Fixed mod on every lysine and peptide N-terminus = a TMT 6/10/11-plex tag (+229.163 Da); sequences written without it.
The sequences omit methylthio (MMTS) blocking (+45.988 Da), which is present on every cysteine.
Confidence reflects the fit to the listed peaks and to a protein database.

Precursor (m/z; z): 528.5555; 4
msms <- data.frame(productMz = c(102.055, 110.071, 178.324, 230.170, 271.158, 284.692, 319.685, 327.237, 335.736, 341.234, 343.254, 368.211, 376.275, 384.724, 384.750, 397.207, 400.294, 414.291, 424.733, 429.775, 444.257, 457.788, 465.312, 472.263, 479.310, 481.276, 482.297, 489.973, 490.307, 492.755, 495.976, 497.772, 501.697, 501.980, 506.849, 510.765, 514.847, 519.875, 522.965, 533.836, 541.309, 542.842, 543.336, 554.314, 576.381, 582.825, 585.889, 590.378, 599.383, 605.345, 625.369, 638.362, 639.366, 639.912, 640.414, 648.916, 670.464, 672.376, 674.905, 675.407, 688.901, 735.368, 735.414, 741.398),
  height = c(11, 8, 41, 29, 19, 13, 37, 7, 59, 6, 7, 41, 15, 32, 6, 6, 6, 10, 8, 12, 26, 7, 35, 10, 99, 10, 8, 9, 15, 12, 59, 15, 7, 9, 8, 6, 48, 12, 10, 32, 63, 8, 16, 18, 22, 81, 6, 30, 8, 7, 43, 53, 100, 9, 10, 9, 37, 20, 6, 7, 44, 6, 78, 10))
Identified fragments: 444.257 [y4]; 541.309 [y5]; 271.158 [y5++]; 638.362 [y6]; 319.685 [y6++]; 735.414 [y7]; 368.211 [y7++]; 384.724 [b2++]; 497.772 [b4++]; 554.314 [b5++]; 582.825 [b6++]; 639.366 [b7++]; 688.901 [b8++]; 670.464 [b2-H3PO4]; 335.736 [b2-H3PO4++]; 424.733 [b3-NH3++]; 533.836 [b6-H3PO4++]; 590.378 [b7-H3PO4++]; 639.912 [b8-H3PO4++]; 397.207 [internal-PELG]; 102.055 [immonium E]; 230.170 [whole tag]; 640.414 [b8-H3PO4++ isotope]
Matches:
#1 KT[Phospho]PELGIVPPPPTAR: 99%
Mods: phosphorylation on T2 | Formula: C88[13C]8H162N21[15N]2O27P | Monoisotopic mass: 2110.1957 Da | Share of listed intensity explained: 56% | Measured neutral mass: 2110.193 Da | Order not fixed by the main ion series: K1-T2, P3-E4, P12-R15

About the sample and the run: The biological source of the sample is Mus musculus. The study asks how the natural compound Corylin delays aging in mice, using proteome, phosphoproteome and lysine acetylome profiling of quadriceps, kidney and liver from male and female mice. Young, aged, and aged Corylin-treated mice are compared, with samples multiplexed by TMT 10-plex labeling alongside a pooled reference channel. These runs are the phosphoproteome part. Sample details: strain: C57BL/6J; material: quadriceps muscle; extract: TiO2 phosphopeptide enrichment (acetyl-lysine flow-through); sex: female; mixed groups: young, aged, aged + Corylin, pooled reference. Protein digestion was performed with trypsin. Spectra were acquired on Orbitrap Fusion Lumos.